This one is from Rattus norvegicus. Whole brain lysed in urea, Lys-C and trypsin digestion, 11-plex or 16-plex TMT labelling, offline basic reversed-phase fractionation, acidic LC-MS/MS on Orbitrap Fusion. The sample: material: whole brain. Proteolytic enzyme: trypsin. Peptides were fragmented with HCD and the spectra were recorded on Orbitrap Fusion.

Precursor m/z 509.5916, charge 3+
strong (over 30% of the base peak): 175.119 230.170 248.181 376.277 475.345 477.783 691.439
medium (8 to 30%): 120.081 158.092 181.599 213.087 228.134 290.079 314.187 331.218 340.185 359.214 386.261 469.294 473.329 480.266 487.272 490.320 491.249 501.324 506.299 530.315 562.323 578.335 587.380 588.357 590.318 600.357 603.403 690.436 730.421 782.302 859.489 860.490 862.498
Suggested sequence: (+229.16)-TC(+57.02)VPDM(+15.99)SDK(+229.16)
P(correct): 0.98
Alternatives: none
Modifications: a TMT 6/10/11-plex tag on the N-terminus, carbamidomethylation on C2, oxidation on M6 and a TMT 6/10/11-plex tag on K9
Calculated monoisotopic mass: 1525.7522 Da
Mass error: +0.5 ppm
Matched intensity: 29%
Bonds covered: 5 of 8
Neutral mass: 1525.753 Da
Stretches of unproven order: P4-M6, S7-D8
Assigned peaks: [(230.170, "cleaved tag"), (376.277, "y1"), (491.249, "b2"), (331.218, "b1"), (590.318, "b3"), (578.335, "y3"), (562.323, "a3")]